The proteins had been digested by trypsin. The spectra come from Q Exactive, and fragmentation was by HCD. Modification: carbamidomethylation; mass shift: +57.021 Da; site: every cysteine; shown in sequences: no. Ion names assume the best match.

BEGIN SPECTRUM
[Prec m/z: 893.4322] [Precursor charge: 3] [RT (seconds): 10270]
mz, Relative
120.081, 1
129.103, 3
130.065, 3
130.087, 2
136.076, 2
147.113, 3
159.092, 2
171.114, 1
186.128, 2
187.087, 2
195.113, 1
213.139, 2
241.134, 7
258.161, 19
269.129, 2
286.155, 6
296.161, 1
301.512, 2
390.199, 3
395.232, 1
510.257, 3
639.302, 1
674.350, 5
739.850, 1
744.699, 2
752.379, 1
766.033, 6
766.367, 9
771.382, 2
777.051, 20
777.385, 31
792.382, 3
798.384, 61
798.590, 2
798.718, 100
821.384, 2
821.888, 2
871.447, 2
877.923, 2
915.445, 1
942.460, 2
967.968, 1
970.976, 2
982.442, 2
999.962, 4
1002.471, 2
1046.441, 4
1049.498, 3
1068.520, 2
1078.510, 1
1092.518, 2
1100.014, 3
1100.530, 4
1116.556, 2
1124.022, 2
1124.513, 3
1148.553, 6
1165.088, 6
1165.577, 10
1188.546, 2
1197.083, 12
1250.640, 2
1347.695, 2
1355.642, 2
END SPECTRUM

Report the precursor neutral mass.
First m/z − 1.00728, then × 3: 2677.275 Da.

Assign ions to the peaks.
147.11 is y1, 390.20 is y3, 1046.44 is y9, 739.85 is y12^2+, 821.38 is y13^2+, 877.92 is y14^2+, 942.46 is y15^2+, 999.96 is y16^2+, 1049.50 is y17^2+, 1100.01 is y18^2+, 1148.55 is y19^2+, 766.03 is y19^3+, 1197.08 is y20^2+, 798.38 is y20^3+, 286.16 is b2, 129.10 is y1-H2O, 130.09 is y1-NH3, 187.09 is y3-NH3^2+, 1188.55 is y20-NH3^2+, 777.39 is b7-H2O, 258.16 is a2, 296.16 is internal PPT, 395.23 is internal VPPT, 510.26 is internal PPTVD, 639.30 is internal PPTVDE, 136.08 is Imm-Y, 159.09 is Imm-W, 766.37 is y19^3+ isotope, 798.72 is y20^3+ isotope, 821.89 is y13^2+ isotope

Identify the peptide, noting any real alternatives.
- WVPPTVDELYYLRPPAEM(+15.99)DNEK | very strong, 99%